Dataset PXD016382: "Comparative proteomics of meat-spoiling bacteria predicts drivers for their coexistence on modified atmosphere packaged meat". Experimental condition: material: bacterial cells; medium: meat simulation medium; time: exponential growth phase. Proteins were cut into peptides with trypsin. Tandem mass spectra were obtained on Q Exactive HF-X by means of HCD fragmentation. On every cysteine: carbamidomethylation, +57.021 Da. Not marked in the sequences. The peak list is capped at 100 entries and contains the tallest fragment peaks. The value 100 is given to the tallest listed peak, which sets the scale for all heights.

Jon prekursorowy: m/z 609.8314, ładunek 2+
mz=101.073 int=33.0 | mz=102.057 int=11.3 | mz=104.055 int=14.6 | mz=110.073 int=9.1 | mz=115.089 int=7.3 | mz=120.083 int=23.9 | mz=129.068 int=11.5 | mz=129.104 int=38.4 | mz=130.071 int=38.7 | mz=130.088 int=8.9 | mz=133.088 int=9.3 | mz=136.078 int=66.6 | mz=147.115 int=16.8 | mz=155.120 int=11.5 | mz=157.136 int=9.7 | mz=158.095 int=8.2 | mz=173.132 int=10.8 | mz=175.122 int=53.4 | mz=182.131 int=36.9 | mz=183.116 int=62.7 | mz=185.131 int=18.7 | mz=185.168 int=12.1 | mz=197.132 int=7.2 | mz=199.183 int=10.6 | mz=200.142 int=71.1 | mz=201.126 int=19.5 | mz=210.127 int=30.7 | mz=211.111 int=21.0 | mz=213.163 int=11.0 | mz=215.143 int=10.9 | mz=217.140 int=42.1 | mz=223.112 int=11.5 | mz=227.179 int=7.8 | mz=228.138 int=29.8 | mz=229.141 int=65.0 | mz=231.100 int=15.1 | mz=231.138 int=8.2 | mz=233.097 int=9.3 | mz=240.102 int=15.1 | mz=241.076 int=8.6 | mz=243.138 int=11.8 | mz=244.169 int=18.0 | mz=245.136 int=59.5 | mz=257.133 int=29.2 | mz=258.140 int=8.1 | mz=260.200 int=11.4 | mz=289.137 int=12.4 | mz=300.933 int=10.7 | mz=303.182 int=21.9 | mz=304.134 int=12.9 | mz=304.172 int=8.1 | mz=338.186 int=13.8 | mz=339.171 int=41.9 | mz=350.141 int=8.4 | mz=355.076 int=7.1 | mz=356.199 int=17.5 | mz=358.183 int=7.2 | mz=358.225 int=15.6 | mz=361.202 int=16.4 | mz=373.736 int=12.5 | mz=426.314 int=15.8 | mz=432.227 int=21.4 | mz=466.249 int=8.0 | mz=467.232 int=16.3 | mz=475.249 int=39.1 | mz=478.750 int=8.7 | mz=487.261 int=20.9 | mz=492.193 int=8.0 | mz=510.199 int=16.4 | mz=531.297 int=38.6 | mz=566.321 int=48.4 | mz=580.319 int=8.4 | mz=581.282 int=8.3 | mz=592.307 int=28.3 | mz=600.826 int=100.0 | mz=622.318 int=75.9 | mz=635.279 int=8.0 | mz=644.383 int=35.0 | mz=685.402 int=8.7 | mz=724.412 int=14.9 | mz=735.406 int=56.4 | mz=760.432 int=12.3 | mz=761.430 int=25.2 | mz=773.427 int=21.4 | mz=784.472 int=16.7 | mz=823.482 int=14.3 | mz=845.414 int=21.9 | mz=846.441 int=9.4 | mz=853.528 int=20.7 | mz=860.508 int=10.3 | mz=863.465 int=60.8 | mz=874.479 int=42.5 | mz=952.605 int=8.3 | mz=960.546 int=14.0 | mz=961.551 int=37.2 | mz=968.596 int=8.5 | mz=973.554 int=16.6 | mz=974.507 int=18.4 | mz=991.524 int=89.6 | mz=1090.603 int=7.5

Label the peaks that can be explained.
  101.073 a1
  120.083 imm F
  158.095 y1-17
  175.122 y1
  200.142 a2
  210.127 b2-18
  211.111 b2-17
  228.138 b2
  338.186 b3-18
  339.171 b3-17
  356.199 b3
  361.202 y2
  466.249 b4-18
  467.232 b4-17
  475.249 y3
  580.319 b5-17
  600.826 prec-18^2+
  622.318 y4
  735.406 y5
  846.441 y6-17
  863.465 y6
  974.507 y7-17
  991.524 y7
  1090.603 y8

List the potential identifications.
#1 QVQQLFNWR (firm)